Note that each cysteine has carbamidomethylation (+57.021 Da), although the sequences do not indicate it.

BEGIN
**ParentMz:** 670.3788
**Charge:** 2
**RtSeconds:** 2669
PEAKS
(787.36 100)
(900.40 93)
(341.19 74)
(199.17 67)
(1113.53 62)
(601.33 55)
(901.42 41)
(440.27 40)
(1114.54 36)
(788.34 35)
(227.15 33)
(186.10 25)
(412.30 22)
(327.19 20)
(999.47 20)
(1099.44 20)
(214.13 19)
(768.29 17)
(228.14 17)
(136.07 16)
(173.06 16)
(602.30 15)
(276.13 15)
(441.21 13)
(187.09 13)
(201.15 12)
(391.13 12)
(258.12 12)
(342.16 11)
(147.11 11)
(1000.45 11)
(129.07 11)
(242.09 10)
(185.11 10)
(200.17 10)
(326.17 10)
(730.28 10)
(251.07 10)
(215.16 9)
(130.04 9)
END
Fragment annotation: 129.07 = y1-H2O, 147.11 = y1, 199.17 = a2, 227.15 = b2, 258.12 = y2-H2O, 276.13 = y2, 341.19 = b3, 391.13 = y3, 412.30 = a4, 440.27 = b4, 441.21 = b4 iso1, 601.33 = y5, 602.30 = y5 iso1, 730.28 = y6, 787.36 = y7, 788.34 = y7 iso1, 900.40 = y8, 901.42 = y8 iso1, 999.47 = y9, 1000.45 = y9 iso1, 1113.53 = y10, 1114.54 = y10 iso1
Match: IINVIGEPIDEK
How sure: confident
Modified residues: none
Matched intensity: 76%
Bond coverage: 9 of 11
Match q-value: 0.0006
Measured neutral mass: 1338.743 Da

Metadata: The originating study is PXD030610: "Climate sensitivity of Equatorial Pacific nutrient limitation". 100–120 l seawater filtered on 3 µm and 0.2 µm filters; SDS/HEPES extraction, magnetic bead (SP3) cleanup, trypsin digestion; C18 nanoLC, 100-min gradient, Orbitrap Fusion DDA with ion-trap MS/MS; label-free spectral counting. Experimental condition: organism: marine plankton community; material: filtered near-surface seawater particles. Digestion of the proteins employed trypsin. The instrument used was Orbitrap Fusion. Fragments were measured at unit resolution, so match them within 0.5 m/z.